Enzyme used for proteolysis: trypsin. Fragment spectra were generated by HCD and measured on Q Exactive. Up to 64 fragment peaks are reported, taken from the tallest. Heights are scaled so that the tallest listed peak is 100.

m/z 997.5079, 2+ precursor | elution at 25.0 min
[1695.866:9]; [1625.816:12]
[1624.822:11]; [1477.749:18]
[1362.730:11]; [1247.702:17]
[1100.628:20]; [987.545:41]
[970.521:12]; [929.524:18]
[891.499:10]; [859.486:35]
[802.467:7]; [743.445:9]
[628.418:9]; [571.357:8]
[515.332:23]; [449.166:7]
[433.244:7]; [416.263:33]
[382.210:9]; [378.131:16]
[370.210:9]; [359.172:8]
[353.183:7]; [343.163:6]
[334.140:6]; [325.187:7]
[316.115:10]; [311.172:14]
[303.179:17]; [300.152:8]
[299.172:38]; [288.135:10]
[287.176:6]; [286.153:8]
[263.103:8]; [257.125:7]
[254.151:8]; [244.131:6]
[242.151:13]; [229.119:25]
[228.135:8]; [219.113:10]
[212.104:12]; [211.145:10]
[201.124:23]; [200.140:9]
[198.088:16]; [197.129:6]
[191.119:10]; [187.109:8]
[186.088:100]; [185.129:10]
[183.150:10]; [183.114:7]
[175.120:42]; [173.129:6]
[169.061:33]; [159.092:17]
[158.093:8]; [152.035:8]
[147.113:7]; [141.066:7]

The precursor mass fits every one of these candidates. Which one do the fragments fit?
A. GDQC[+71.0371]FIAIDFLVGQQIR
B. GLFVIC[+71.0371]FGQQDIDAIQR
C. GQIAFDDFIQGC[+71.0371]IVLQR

Option C.

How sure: 90%
Peak annotations: 186.088 b2; 175.120 y1; 987.545 y8; 299.172 b3; 859.486 y7; 416.263 y3; 169.061 b2-NH3; 515.332 y4; 1100.628 y9; 1477.749 y12; 303.179 y2; 1247.702 y10; 378.131 int. FDD; 242.151 int. QI; 1625.816 y13 13C; 970.521 y8-NH3; 1362.730 y11; 1624.822 y13; 219.113 int. AF; 185.129 int. IA; 191.119 int. AF-CO; 628.418 y5; 370.210 b4; 1695.866 y14; 263.103 int. FD; 158.093 a2; 286.153 y2-NH3; 449.166 int. AFDD; 353.183 b4-NH3; 802.467 y6; 334.140 int. AFD